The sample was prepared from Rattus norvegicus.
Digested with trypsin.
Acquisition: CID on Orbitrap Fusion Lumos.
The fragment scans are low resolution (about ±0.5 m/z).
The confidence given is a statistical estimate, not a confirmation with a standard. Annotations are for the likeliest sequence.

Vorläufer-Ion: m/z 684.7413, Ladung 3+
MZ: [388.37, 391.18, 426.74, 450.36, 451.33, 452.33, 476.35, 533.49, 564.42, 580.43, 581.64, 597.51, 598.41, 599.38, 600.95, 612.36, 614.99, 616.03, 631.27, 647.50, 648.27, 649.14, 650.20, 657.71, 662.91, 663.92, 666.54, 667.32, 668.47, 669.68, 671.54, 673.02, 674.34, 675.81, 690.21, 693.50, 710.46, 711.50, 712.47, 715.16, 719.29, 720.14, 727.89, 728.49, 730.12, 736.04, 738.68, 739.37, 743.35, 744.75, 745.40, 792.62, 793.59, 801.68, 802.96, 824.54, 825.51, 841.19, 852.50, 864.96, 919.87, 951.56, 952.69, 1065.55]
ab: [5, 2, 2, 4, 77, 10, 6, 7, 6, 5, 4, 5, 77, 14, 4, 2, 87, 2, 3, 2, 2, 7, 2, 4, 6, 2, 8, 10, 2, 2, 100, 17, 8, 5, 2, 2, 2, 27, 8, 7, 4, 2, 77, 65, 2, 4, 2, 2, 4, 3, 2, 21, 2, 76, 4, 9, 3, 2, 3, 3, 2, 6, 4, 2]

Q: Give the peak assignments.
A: 451.33 (y1) | 452.33 (y1 13C) | 580.43 (y2-18) | 598.41 (y2) | 599.38 (y2 13C) | 600.95 (y7^2) | 612.36 (a3) | 614.99 (b8^2) | 671.54 (b9^2) | 711.50 (y3) | 712.47 (y3 13C) | 727.89 (b10^2) | 739.37 (b4) | 792.62 (b11-18^2) | 801.68 (b11^2) | 824.54 (y4) | 825.51 (y4 13C) | 852.50 (b5) | 951.56 (b6) | 952.69 (b6 13C) | 1065.55 (b7)

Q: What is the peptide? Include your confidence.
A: (+304.21)-TSM(+15.99)VLVNYLLFK(+304.21) (prob. 99%)

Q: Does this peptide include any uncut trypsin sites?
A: No missed sites.

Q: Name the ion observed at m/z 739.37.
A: The signal at m/z 739.37 is annotated b4: the first 4 residues (TSMV), charge 1+.

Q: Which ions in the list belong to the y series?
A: y1, y2, y3, y4 and y7.